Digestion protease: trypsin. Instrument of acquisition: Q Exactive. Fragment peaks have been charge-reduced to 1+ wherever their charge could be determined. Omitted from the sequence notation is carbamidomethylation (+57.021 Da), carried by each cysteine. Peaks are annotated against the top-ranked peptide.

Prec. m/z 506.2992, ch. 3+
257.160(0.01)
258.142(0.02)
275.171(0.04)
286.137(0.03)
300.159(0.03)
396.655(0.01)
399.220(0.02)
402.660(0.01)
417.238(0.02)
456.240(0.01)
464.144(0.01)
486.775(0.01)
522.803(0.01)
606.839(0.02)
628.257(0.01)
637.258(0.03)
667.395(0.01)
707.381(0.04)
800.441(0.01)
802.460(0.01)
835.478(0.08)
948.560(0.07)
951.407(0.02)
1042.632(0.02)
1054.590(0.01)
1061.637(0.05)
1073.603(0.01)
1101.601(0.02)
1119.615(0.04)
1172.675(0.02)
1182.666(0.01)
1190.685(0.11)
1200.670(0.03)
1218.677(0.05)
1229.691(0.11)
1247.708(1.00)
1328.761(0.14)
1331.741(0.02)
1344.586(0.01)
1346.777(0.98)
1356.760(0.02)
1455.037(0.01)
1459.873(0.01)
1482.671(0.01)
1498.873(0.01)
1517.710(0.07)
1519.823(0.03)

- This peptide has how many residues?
  13 residues.

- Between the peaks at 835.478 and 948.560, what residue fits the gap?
  The gap is 113.082, which matches leucine or isoleucine (L/I), residue mass 113.084.

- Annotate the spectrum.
  275.17	y2
707.38	y5
835.48	y6
948.56	y7
1061.64	y8
1190.69	y9
1247.71	y10
1346.78	y11
456.24	b5
257.16	y2-H2O
258.14	y2-NH3
1172.68	y9-H2O
1229.69	y10-H2O
1328.76	y11-H2O
286.14	int. VGE
399.22	int. LVGE

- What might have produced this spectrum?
  1) GLVGEIIKRFEQK - 0.99